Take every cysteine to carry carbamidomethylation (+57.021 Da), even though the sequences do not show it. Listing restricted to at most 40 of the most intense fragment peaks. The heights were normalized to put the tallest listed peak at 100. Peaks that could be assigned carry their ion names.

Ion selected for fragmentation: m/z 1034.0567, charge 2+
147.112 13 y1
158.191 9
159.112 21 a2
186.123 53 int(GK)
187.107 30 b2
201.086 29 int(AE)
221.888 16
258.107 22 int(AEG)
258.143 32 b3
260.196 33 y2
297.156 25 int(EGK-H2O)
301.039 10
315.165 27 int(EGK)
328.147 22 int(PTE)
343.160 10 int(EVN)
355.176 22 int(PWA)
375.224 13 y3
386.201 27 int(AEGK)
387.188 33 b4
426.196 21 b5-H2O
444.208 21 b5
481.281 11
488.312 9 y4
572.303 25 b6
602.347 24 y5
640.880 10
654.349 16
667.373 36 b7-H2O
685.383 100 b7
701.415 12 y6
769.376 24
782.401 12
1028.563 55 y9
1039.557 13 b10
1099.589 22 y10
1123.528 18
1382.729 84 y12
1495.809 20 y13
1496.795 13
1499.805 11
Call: SVAEGKLPWAPTEVNIDIK
Certainty: 0.99
Chemical formula: C94H151N23O29
Monoisotopic mass: 2066.1048 Da
Bonds covered: 14 of 18
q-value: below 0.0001
Source protein: Putative Nitrite oxidoreductase, cytochrome c containing membrane subunit (NITMOv2_3640, A0A0K2GHE3)
Taxon: Nitrospira moscoviensis
Order not fixed by the main ion series: S1-V2, P8-W9, P11-E13

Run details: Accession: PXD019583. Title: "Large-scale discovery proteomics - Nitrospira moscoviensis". Organism: Nitrospira moscoviensis. Recorded for this sample: run type: fraction series; strain: M-1; genome: NZ_CP011801.1; material: cells; medium: NOB mineral salts medium with nitrite; setting: membrane bioreactor, steady state; extract: soluble protein fraction, high pH reversed-phase fractionated; fraction: high pH fraction 8. The digesting enzyme was trypsin. The data come from Q Exactive.